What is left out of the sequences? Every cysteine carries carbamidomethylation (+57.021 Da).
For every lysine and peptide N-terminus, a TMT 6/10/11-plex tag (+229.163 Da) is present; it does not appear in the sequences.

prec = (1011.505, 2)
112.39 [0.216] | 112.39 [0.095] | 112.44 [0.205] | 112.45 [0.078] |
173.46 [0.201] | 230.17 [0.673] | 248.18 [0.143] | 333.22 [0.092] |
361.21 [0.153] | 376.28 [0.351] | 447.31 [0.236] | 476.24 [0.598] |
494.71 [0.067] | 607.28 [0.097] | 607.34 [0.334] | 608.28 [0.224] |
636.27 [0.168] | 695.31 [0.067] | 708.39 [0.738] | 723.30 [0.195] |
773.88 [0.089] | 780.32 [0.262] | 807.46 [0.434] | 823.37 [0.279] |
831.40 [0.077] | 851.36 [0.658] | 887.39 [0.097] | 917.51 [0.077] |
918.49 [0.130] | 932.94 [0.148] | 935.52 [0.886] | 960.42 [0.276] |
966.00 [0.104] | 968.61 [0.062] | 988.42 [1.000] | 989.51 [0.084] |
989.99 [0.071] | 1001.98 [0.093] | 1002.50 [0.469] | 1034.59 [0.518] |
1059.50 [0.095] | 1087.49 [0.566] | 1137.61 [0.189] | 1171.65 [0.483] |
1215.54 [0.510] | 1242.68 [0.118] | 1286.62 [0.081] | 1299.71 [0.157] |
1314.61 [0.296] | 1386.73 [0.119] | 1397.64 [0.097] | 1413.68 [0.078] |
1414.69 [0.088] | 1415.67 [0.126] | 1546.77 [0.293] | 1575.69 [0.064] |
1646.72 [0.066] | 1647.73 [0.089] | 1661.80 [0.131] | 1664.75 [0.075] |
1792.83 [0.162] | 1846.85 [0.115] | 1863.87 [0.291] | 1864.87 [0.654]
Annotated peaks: 376.28 = y1 +K; 447.31 = y2 +A; 607.34 = y3 +C; 708.39 = y4 +T; 807.46 = y5 +V; 935.52 = y6 +Q; 1034.59 = y7 +V; 1171.65 = y8 +H; 1242.68 = y9 +A; 1299.71 = y10 +G; 1386.73 = y11 +S; 1546.77 = y12 +C; 773.88 = y12^2+; 1661.80 = y13 +D; 831.40 = y13^2+; 361.21 = b1 +M; 476.24 = b2 +D; 636.27 = b3 +C; 723.30 = b4 +S; 780.32 = b5 +G; 851.36 = b6 +A; 988.42 = b7 +H; 494.71 = b7^2+; 1087.49 = b8 +V; 1215.54 = b9 +Q; 608.28 = b9^2+; 1314.61 = b10 +V; 1415.67 = b11 +T; 1575.69 = b12 +C; 1646.72 = b13 +A; 917.51 = y6-H2O; 918.49 = y6-NH3; 1397.64 = b11-H2O; 333.22 = a1; 695.31 = a4; 823.37 = a6; 960.42 = a7; 1286.62 = a10; 1002.50 = p-H2O^2+; 230.17 = tag ion; 1647.73 = b13 13C
Putative peptide: MDCSGAHVQVTCAK
Est. probability: 0.99
Also possible: none close
Modified residues: only the fixed ones | Share of listed intensity explained: 78% | Backbone bonds with an ion: 13 of 13 | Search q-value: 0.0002 | Residues the ladder does not order: none

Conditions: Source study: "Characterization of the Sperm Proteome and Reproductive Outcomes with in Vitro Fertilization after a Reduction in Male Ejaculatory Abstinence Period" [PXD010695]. Species: Homo sapiens. Recorded for this sample: material: sperm from semen; clinical group: normal. Proteins were subjected to digestion with trypsin. Instrument: Orbitrap Fusion (fragmentation by HCD).